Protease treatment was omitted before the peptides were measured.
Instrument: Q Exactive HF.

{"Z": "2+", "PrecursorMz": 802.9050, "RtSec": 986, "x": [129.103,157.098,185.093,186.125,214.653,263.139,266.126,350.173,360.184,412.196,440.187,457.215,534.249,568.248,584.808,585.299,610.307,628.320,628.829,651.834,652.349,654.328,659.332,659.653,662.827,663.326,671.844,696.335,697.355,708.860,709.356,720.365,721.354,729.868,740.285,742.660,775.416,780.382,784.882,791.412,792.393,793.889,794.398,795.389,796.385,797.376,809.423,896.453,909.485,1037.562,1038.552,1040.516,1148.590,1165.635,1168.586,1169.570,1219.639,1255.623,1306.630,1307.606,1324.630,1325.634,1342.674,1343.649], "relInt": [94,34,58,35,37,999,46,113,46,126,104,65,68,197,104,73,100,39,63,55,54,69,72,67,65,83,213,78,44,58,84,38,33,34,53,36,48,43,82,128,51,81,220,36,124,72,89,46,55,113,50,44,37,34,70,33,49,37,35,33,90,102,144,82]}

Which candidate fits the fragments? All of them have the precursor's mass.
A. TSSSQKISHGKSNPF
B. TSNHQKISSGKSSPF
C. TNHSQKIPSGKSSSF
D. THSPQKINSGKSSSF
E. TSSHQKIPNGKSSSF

Choice B, TSNHQKISSGKSSPF. Number of matched b and y ions: 5 for A, 22 for B, 10 for C, 2 for D and 3 for E.

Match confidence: very high
Peak labels: int(SP-CO) = 157.098; int(SP) = 185.093; int(GK) = 186.125; y2 = 263.139; int(HQ) = 266.126; y3 = 350.173; a4 = 412.196; b4 = 440.187; b5 = 568.248; b11++ = 584.808; b12++ = 628.320; y12++ = 651.834; b13-H2O++ = 662.827; b13-NH3++ = 663.326; b13++ = 671.844; b6 = 696.335; y13++ = 708.860; y7 = 709.356; b14++ = 720.365; b7-H2O = 791.412; b7-NH3 = 792.393; p-H2O++ = 793.889; p-NH3++ = 794.398; y8 = 796.385; b7 = 809.423; b8 = 896.453; y9 = 909.485; y10 = 1037.562; b10 = 1040.516; y11-NH3 = 1148.590; y11 = 1165.635; b11 = 1168.586; b12 = 1255.623; b13-NH3 = 1325.634; b13 = 1342.674